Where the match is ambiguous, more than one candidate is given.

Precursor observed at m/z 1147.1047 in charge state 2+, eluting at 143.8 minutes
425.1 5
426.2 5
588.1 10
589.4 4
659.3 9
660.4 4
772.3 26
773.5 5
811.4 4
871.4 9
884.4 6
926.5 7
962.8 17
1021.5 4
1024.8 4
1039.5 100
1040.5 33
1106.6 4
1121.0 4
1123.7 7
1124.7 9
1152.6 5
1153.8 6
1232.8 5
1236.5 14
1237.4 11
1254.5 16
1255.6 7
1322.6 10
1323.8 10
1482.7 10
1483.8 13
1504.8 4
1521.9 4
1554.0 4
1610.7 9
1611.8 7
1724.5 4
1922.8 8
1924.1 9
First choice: VVTAPTNGAC[Carbamidomethyl]GIIPAVLAYYDK (0.99)
Modified residues: carbamidomethylation on C10
Monoisotopic mass: 2292.1824 Da
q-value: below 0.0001
Observed mass: 2292.195 Da
Order taken from the database: V1-A4, P5-N7, G8-A9, G11-I12, P14-A15, Y20-K22
Fragment matches: 425.1 = y3, 588.1 = y4, 659.3 = y5, 660.4 = y5 isotope, 772.3 = y6, 811.4 = b9, 871.4 = y7, 1021.5 = y9-H2O, 1039.5 = y9, 1040.5 = y9 isotope, 1152.6 = y10, 1236.5 = b13-H2O, 1237.4 = b13-H2O isotope, 1254.5 = b13, 1255.6 = b13 isotope, 1322.6 = y12, 1482.7 = y13, 1504.8 = b16-NH3, 1521.9 = b16, 1610.7 = y15, 1611.8 = y15 isotope, 1922.8 = y18

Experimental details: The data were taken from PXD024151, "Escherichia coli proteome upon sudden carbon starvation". The origin of the sample is Escherichia coli. Sample conditions: material: cells. Digestion of the proteins employed trypsin. Recorded with CID fragmentation (instrument: LTQ Orbitrap Elite). The fragment scans are low resolution (about ±0.5 m/z).